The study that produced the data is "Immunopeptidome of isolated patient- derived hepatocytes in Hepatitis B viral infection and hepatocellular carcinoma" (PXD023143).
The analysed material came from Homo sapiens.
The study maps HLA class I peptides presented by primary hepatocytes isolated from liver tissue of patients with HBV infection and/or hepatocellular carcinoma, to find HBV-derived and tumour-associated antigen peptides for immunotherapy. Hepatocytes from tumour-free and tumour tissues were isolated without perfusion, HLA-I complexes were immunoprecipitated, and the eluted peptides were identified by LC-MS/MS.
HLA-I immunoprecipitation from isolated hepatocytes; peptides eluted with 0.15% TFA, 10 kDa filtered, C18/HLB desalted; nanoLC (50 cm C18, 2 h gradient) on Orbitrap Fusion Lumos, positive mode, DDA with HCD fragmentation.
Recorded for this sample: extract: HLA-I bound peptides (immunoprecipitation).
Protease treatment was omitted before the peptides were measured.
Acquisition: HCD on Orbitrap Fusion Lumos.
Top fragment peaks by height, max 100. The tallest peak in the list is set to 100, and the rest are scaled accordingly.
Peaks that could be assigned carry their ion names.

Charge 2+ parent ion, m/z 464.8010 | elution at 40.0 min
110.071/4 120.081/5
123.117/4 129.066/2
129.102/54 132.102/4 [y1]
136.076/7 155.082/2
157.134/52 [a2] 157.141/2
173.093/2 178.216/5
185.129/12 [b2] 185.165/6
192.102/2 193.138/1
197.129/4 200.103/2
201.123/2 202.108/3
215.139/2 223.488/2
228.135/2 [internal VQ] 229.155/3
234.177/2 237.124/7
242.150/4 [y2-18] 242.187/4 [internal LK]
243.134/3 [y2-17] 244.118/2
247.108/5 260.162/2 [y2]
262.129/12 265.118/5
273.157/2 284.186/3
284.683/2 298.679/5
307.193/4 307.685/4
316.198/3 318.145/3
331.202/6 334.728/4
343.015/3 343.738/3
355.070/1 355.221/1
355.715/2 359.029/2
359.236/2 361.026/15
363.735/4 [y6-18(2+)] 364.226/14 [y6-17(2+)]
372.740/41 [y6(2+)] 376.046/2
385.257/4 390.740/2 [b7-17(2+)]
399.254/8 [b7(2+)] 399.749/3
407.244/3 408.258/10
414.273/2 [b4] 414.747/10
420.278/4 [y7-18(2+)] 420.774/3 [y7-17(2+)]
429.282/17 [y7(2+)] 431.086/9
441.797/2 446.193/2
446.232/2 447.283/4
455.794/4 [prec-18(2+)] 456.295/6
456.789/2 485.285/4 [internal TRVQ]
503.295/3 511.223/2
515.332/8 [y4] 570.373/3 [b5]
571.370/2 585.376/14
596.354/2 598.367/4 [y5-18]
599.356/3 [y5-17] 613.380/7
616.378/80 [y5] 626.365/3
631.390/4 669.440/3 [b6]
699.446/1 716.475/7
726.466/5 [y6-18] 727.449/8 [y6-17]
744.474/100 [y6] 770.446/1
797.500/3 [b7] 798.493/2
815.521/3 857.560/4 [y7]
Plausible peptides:
  ALKTRVQL 99%
Formula: C41H77N13O11
Bonds covered: 7 of 7
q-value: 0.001
Protein match: Uncharacterized protein KIAA1671 (KIAA1671, Q9BY89)
Position in protein: 1642-1649
Residues whose order the peaks leave open: none